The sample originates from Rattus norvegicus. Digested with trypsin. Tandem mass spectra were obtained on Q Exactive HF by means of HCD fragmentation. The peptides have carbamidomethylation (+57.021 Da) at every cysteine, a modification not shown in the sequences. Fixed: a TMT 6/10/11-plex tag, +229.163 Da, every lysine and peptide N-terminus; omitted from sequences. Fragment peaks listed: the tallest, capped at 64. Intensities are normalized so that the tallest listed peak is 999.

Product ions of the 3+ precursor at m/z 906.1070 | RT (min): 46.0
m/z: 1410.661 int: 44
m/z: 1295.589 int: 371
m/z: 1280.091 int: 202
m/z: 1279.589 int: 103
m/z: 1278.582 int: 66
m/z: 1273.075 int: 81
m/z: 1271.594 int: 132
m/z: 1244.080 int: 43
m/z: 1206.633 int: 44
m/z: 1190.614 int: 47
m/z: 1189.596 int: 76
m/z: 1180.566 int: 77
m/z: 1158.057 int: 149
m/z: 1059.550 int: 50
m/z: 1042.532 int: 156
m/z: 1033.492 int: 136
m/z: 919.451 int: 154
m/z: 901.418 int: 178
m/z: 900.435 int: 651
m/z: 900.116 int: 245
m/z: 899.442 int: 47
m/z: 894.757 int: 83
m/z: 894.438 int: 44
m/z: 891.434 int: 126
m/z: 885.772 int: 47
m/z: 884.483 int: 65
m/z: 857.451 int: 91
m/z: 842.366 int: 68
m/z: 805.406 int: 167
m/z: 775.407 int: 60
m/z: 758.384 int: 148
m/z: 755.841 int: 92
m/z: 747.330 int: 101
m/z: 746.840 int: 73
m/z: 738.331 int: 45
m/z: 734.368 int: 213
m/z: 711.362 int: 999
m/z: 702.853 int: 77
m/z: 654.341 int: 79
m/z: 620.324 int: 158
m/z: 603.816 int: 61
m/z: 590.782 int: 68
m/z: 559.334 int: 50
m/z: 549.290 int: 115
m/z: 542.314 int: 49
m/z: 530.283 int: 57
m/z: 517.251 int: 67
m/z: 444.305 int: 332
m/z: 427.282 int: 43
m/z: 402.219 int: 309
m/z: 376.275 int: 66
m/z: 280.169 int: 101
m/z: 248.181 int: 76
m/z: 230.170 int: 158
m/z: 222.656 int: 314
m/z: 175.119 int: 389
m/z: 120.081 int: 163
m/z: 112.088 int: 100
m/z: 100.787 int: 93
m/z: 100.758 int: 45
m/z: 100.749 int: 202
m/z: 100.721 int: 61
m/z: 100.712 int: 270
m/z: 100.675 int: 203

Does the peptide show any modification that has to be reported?
No.

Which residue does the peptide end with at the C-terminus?
Arginine, i.e. R.

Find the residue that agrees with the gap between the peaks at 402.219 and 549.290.
Spacing 147.071 -> phenylalanine (F), residue mass 147.068.

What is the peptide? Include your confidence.
GDFANANNFDNTFGQVSEDLRR
Confidence: secure

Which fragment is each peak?
112.088 is immonium R-NH3, 120.081 is immonium F, 175.119 is y1, 222.656 is y3(2+), 230.170 is intact tag, 280.169 is y4(2+), 402.219 is b2, 427.282 is y3-NH3, 444.305 is y3, 530.283 is y9(2+), 549.290 is b3, 559.334 is y4, 603.816 is y10(2+), 620.324 is b4, 654.341 is y11(2+), 702.853 is y12-NH3(2+), 711.362 is y12(2+), 734.368 is b5, 758.384 is y6-NH3, 775.407 is y6, 805.406 is b6, 857.451 is y7-NH3, 900.435 is precursor-NH3(3+), 919.451 is b7, 1033.492 is b8, 1042.532 is y9-NH3, 1059.550 is y9, 1158.057 is y20(2+), 1180.566 is b9, 1189.596 is y10-NH3, 1206.633 is y10, 1271.594 is b21(2+), 1295.589 is b10

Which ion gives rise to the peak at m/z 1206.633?
The ion y10 accounts for m/z 1206.633: the last 10 residues (FGQVSEDLRR), charge 1+.

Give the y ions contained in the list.
y1, y3, y4, y6, y9, y10, y11, y12 and y20.

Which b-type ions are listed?
b2, b3, b4, b5, b6, b7, b8, b9, b10 and b21.